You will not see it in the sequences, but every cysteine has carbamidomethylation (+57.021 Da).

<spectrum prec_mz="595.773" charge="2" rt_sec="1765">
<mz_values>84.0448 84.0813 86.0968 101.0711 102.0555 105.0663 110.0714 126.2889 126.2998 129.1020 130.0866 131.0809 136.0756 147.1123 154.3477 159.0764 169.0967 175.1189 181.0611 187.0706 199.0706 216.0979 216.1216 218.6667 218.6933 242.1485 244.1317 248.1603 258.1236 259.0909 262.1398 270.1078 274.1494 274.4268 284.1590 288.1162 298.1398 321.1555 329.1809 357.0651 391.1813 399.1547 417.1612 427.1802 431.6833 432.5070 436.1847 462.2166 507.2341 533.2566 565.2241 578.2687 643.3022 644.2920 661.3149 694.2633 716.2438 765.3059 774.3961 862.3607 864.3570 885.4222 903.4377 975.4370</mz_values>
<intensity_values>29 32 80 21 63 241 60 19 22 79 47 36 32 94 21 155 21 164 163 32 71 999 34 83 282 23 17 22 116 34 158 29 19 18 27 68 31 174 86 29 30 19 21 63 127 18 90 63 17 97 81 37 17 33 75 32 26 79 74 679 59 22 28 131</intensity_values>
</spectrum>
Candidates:
  SQLPAEECEK	99%
Calculated mass: 1189.5285 Da
Bonds covered: 7 of 9
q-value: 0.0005
From protein: Heat shock 70 kDa protein cognate 5 (Hsc70-5, P29845)
Protein's organism: Drosophila melanogaster
Precursor neutral mass: 1189.531 Da
Order not fixed by the main ion series: S1-Q2, C8-E9
Assignments:
84.0448  imm E-18
84.0813  imm K-17
86.0968  imm L/I
101.0711  imm Q
102.0555  imm E
129.1020  y(1)-18
130.0866  y(1)-17
147.1123  y(1)
169.0967  internal-PA
199.0706  b(2)-17
216.0979  b(2)
242.1485  internal-QL
259.0909  internal-EE
298.1398  internal-PAE
329.1809  b(3)
427.1802  internal-PAEE
431.6833  y(7)(2+)
436.1847  y(3)
565.2241  y(4)
694.2633  y(5)
765.3059  y(6)
862.3607  y(7)
975.4370  y(8)
Probably co-isolated: TGEELQAAEDK [z=2] - b(2) 159.0764, y(2) 262.1398, b(3) 288.1162, y(3) 391.1813, b(4) 417.1612, y(4) 462.2166, y(5) 533.2566, y(6) 661.3149, y(7) 774.3961, y(8) 903.4377

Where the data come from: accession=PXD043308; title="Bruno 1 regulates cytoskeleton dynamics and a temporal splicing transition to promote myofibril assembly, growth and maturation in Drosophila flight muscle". Sample from Drosophila melanogaster. Proteolysis: trypsin. Instrument and fragmentation method: Q Exactive HF, HCD.